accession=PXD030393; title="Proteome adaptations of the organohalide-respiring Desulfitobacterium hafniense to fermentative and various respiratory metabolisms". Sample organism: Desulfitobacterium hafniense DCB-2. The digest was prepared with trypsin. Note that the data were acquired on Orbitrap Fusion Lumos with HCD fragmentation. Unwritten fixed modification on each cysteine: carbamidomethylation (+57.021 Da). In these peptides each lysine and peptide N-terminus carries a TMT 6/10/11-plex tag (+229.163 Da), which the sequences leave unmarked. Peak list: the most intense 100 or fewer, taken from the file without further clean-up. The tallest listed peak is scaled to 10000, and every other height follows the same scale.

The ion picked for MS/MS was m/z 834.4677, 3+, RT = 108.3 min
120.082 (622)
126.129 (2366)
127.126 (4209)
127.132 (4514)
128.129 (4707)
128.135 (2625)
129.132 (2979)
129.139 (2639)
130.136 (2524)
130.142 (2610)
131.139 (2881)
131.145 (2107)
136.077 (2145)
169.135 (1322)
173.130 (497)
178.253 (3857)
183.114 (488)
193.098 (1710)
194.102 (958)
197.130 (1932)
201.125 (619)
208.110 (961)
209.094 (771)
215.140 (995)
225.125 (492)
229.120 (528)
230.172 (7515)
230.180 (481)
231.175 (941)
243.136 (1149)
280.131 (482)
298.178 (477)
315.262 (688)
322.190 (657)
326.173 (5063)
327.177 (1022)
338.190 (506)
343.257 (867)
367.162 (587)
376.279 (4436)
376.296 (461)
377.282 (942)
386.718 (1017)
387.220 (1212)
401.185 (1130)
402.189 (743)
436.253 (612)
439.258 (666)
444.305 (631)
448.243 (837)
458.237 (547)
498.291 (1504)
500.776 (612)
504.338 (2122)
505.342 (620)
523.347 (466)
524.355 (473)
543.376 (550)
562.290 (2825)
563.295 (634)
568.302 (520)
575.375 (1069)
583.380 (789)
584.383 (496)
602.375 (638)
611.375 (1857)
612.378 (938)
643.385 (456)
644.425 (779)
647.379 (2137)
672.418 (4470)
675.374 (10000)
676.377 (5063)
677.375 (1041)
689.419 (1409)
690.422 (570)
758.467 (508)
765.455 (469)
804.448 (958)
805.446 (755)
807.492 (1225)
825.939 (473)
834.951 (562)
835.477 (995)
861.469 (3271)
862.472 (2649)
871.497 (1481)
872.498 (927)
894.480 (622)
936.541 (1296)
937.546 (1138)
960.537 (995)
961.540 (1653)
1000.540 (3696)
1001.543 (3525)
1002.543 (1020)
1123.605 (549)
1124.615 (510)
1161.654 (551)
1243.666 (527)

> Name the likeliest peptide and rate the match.
M[Oxidation]ANIPVELEVSLVGDNAQK
Probability correct: 0.99

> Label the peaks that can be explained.
| m/z | ion |
|---|---|
| 376.279 | y1 |
| 504.338 | y2 |
| 575.375 | y3 |
| 689.419 | y4 |
| 804.448 | y5 |
| 861.469 | y6 |
| 960.537 | y7 |
| 448.243 | b2 |
| 562.290 | b3 |
| 675.374 | b4 |
| 871.497 | b6 |
| 1000.540 | b7 |
| 498.291 | b3-CH4SO |
| 611.375 | b4-CH4SO |
| 807.492 | b6-CH4SO |
| 936.541 | b7-CH4SO |
| 647.379 | a4 |
| 326.173 | int(PVE) |
| 439.258 | int(IPVE) |
| 568.302 | int(PVELE) |
| 230.172 | tag ion |
| 126.129 | reporter |
| 127.126 | reporter |
| 127.132 | reporter |
| 128.129 | reporter |
| 128.135 | reporter |
| 129.132 | reporter |
| 129.139 | reporter |
| 130.136 | reporter |
| 130.142 | reporter |
| 131.139 | reporter |
| 131.145 | reporter |
| 231.175 | tag ion M+1 |
| 327.177 | int(PVE) M+1 |
| 377.282 | y1 M+1 |
| 505.342 | y2 M+1 |
| 563.295 | b3 M+1 |
| 612.378 | b4-CH4SO M+1 |
| 676.377 | b4 M+1 |
| 677.375 | b4 M+2 |
| 690.422 | y4 M+1 |
| 805.446 | y5 M+1 |
| 862.472 | y6 M+1 |
| 872.498 | b6 M+1 |
| 937.546 | b7-CH4SO M+1 |
| 1001.543 | b7 M+1 |
| 1002.543 | b7 M+2 |